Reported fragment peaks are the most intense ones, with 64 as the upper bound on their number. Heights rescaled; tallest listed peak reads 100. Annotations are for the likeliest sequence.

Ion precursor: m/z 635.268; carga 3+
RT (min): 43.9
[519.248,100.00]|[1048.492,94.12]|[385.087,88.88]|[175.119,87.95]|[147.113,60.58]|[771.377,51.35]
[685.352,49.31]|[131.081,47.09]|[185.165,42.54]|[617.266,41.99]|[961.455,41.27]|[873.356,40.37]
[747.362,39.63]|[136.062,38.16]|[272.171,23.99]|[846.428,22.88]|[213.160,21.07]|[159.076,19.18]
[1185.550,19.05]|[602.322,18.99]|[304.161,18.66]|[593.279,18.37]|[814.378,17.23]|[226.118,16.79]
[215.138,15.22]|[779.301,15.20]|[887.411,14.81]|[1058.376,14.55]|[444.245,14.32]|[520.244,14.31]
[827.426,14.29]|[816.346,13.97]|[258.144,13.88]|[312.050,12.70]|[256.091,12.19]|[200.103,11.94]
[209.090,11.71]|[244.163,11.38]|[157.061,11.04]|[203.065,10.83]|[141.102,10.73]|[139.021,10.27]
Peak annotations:
175.119: y1
304.161: y2
519.248: y4
747.362: y6
846.428: y7
961.455: y8
1048.492: y9
1185.550: y10
593.279: y10²⁺
873.356: y15²⁺
159.076: b2
1058.376: b10
256.091: b3-H2O
131.081: a2
185.165: internal-VI-CO
203.065: internal-SD
213.160: internal-VI
Plausible peptides:
#1 ASDDSNEHSDVIDSQER (prob. 0.99)
Formula: C73H114N24O36 | Calculated monoisotopic mass: 1902.7828 Da | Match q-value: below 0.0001 | Neutral mass: 1902.782 Da | Residues the ladder does not order: A1-S2, D3-E7, I12-D13, S14-Q15

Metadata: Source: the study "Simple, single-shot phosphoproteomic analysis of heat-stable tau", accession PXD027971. The study covers Macaca mulatta and Rattus norvegicus. Digestion: trypsin. Mass spectrometer: Q Exactive.